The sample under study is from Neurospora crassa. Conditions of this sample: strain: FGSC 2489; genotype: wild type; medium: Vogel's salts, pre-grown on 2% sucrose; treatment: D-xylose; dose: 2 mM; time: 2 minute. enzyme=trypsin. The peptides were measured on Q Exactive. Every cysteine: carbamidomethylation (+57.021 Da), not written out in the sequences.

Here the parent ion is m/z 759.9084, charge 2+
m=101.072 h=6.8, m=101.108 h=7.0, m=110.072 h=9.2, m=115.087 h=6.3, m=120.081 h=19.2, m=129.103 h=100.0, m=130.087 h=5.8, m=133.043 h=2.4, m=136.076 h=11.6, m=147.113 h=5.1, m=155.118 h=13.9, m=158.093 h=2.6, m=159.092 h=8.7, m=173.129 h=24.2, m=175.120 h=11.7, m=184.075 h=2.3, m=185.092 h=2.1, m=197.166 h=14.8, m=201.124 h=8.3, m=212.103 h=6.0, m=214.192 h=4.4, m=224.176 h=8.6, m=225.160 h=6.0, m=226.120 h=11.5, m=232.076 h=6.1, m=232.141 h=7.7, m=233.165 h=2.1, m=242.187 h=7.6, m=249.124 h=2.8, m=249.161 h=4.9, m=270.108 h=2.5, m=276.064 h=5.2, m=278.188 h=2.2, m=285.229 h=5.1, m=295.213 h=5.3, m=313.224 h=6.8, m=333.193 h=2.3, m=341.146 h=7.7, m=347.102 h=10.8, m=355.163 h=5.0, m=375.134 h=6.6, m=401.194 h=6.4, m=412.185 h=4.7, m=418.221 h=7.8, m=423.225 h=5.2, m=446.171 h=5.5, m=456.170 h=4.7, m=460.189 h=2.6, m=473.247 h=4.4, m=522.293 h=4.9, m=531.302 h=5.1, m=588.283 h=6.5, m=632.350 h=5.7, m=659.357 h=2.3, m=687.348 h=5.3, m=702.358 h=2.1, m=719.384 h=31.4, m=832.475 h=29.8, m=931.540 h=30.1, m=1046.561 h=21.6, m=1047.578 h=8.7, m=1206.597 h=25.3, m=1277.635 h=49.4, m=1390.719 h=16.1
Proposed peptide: KLACDVISTLWGR, probability 0.99
Modifications: only the fixed ones; Calculated monoisotopic mass: 1517.8024 Da; Mass error: -0.1 ppm; Cleavages seen: 12 of 12; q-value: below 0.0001; Taxon: Neurospora crassa; Precursor neutral mass: 1517.802 Da; Order not shown by the fragments: none
Peak labels:
101.108: a1
133.043: immonium C(cam)
158.093: y1-17
159.092: immonium W
173.129: int(IS-28)
175.120: y1
201.124: int(IS)
214.192: a2
224.176: b2-18
225.160: b2-17
232.076: int(AC)
232.141: y2
242.187: b2
276.064: int(CD)
285.229: a3
295.213: b3-18
313.224: b3
347.102: int(ACD)
375.134: int(CDV)
401.194: y3-17
418.221: y3
446.171: int(ACDV)
460.189: int(LACD)
531.302: y4
588.283: b5
632.350: y5
659.357: a6
687.348: b6
702.358: y6-17
719.384: y6
832.475: y7
931.540: y8
1046.561: y9
1206.597: y10
1277.635: y11
1390.719: y12